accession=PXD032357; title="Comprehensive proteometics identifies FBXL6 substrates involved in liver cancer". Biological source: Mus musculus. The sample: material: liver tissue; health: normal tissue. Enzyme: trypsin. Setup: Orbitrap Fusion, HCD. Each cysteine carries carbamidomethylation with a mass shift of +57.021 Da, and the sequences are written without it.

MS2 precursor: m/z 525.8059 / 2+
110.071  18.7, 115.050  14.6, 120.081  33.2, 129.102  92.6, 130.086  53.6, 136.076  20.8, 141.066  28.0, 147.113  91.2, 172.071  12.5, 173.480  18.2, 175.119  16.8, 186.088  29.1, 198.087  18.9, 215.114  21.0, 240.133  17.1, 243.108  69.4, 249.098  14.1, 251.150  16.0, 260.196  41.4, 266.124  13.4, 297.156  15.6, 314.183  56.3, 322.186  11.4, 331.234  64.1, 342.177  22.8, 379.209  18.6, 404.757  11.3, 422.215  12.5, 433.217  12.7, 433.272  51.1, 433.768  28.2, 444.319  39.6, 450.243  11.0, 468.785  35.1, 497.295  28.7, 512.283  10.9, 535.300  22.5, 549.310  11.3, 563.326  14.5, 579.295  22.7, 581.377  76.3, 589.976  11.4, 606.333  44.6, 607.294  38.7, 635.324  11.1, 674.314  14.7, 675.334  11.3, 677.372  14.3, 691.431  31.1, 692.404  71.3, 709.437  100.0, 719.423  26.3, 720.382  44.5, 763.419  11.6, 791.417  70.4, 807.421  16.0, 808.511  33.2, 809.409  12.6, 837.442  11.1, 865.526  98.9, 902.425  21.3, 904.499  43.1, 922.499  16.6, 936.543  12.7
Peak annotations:
m/z 147.113: y1
m/z 260.196: y2
m/z 331.234: y3
m/z 444.319: y4
m/z 581.377: y5
m/z 709.437: y6
m/z 808.511: y7
m/z 404.757: y7++
m/z 865.526: y8
m/z 433.272: y8++
m/z 468.785: y9++
m/z 497.295: y10++
m/z 115.050: b2
m/z 186.088: b3
m/z 243.108: b4
m/z 342.177: b5
m/z 607.294: b7
m/z 720.382: b8
m/z 791.417: b9
m/z 904.499: b10
m/z 129.102: y1-H2O
m/z 130.086: y1-NH3
m/z 692.404: y6-NH3
m/z 215.114: a4
m/z 314.183: a5
m/z 763.419: a9
m/z 251.150: int(HI)
m/z 266.124: int(QH)
m/z 322.186: int(HIA)
m/z 379.209: int(QHI)
m/z 422.215: int(GVQH)
m/z 450.243: int(QHIA)
m/z 110.071: immonium H
Ranked matches:
1. GGAGVQHIALK, 99%
Modified residues: none | Chemical formula: C46H79N15O13 | Mass error: -0.9 ppm | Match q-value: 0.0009 | Protein: 4-hydroxyphenylpyruvate dioxygenase (Hpd, P49429) | Residues: 260-270 | Protein's organism: Mus musculus | Observed mass: 1049.597 Da | Peptide ends: one end was not made by the enzyme | Order taken from the database: none